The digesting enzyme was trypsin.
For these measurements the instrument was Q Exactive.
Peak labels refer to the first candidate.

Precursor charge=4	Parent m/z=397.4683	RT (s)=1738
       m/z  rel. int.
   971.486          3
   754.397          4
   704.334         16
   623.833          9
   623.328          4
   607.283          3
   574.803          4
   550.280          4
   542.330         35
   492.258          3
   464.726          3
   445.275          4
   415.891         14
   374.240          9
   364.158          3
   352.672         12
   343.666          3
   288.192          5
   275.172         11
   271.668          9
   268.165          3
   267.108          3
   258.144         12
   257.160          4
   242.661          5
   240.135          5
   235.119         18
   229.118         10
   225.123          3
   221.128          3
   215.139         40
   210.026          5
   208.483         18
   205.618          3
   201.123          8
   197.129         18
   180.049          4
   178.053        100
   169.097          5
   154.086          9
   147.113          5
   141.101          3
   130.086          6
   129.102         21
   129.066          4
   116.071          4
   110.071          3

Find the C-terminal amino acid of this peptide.
K = lysine.

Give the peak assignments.
147.113 -> y1, 275.172 -> y2, 374.240 -> y3, 445.275 -> y4, 542.330 -> y5, 271.668 -> y5 2+, 574.803 -> y10 2+, 623.328 -> y11 2+, 415.891 -> y11 3+, 229.118 -> b2, 129.102 -> y1-H2O, 130.086 -> y1-NH3, 257.160 -> y2-H2O, 258.144 -> y2-NH3, 201.123 -> a2, 268.165 -> internal PAV, 364.158 -> internal PHE, 492.258 -> internal PHEK, 704.334 -> internal PHEKPD, 110.071 -> Imm-H

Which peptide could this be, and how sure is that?
#1 VEIPHEKPDPAVQK	high

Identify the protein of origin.
Alpha-ketoglutarate decarboxylase (kgd, A0A9R0P5B5), residues 489 to 502.

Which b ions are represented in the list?
b2.